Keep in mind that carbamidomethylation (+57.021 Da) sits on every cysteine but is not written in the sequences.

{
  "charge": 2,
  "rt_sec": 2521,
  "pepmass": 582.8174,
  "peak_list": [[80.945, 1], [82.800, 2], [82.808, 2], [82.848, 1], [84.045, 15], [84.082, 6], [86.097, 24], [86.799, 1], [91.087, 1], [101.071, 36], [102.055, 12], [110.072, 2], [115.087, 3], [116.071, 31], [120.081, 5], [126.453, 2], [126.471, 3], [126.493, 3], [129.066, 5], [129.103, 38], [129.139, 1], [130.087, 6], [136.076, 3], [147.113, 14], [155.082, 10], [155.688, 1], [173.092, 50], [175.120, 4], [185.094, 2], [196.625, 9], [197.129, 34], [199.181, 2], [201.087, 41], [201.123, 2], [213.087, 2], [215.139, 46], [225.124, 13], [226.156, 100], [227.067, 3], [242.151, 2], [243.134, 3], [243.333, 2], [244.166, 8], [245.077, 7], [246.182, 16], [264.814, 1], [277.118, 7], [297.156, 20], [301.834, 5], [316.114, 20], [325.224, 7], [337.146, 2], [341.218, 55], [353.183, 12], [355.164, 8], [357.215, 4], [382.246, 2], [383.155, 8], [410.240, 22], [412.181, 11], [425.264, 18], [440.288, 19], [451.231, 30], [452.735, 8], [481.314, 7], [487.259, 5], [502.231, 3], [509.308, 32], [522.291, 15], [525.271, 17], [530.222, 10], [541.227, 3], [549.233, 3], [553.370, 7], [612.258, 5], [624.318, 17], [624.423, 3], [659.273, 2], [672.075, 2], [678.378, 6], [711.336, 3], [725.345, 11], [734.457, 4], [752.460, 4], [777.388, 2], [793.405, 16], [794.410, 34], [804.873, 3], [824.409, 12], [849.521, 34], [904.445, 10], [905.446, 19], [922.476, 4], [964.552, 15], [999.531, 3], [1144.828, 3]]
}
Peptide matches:
1) AEDPQALVPKP (prob. 99%)
Modifications: none
Molecular formula: C52H85N13O17
Monoisotopic mass: 1163.6186 Da
Explained intensity: 55%
Bonds covered: 9 of 10
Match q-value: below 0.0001
Protein: TNT domain-containing protein (SMACR_01206, A0A8S8ZUK3)
Position in protein: 234-244
Organism: Sordaria macrospora
Residues the ladder does not order: A1-E2
Peak annotations: 84.045 immonium E-H2O, 84.082 immonium K-NH3, 86.097 immonium L/I, 101.071 immonium Q, 102.055 immonium E, 116.071 y1, 173.092 a2, 201.087 b2, 226.156 y2-H2O, 244.166 y2, 297.156 internal-PQA, 316.114 b3, 325.224 internal-VPK, 341.218 y3, 410.240 internal-PQAL, 412.181 internal-DPQA, 425.264 y8²⁺, 440.288 y4, 509.308 internal-PQALV, 541.227 b5, 553.370 y5, 612.258 b6, 725.345 b7, 752.460 y7, 824.409 b8, 849.521 y8, 904.445 b9-NH3, 964.552 y9

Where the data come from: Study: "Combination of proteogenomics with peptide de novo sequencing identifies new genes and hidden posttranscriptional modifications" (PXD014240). The sample was obtained from Sordaria macrospora. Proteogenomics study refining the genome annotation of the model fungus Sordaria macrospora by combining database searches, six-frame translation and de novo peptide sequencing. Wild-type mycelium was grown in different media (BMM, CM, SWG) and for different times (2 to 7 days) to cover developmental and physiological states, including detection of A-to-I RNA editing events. The protein sample was treated with trypsin for digestion.